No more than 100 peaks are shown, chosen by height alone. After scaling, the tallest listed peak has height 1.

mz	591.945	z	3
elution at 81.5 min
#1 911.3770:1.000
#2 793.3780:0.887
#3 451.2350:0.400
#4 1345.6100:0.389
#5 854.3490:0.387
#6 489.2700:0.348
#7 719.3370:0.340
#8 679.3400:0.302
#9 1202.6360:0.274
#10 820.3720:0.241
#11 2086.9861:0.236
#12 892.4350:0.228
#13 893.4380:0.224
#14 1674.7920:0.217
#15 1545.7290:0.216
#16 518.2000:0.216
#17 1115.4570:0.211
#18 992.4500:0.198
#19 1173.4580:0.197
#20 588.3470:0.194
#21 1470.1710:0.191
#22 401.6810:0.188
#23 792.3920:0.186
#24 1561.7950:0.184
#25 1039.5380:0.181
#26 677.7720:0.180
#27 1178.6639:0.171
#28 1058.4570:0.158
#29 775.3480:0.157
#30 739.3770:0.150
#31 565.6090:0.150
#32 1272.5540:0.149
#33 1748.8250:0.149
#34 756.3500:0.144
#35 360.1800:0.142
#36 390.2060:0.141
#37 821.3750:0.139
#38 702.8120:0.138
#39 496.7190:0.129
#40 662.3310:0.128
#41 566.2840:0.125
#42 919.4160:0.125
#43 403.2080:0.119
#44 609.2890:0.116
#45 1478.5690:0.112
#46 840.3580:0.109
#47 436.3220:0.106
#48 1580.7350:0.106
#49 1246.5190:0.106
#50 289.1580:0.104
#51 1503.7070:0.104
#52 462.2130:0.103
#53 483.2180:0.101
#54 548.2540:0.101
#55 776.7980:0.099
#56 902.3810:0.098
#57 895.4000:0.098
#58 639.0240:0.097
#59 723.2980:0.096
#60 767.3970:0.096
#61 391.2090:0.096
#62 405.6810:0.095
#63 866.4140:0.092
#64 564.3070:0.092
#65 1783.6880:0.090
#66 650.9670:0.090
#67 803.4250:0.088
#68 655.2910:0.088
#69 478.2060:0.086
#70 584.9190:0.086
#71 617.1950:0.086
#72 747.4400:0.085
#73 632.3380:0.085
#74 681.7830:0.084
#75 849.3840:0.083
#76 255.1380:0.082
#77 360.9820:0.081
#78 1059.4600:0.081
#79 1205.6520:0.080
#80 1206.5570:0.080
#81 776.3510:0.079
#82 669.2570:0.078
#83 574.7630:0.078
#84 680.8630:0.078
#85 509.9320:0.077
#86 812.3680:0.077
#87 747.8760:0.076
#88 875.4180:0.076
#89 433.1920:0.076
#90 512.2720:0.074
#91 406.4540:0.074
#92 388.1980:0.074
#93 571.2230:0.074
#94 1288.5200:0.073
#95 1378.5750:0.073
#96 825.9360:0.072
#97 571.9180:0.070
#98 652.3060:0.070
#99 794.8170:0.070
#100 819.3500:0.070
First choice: AMGIM[Oxidation]NSFLNDIFER [55%]; else AM[Oxidation]GIMNSFLNDIFER [35%]
Neutral mass: 1772.813 Da
What each peak is for the first candidate: 388.1980 y6-H2O^2 | 451.2350 y3 | 564.3070 y4 | 679.3400 y5 | 793.3780 y6

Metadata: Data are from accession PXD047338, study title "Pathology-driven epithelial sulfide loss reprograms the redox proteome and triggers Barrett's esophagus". The sample derives from Homo sapiens. Sample conditions: material: esophageal biopsy. The peptides come from proteins digested with trypsin. Run on timsTOF Pro 2.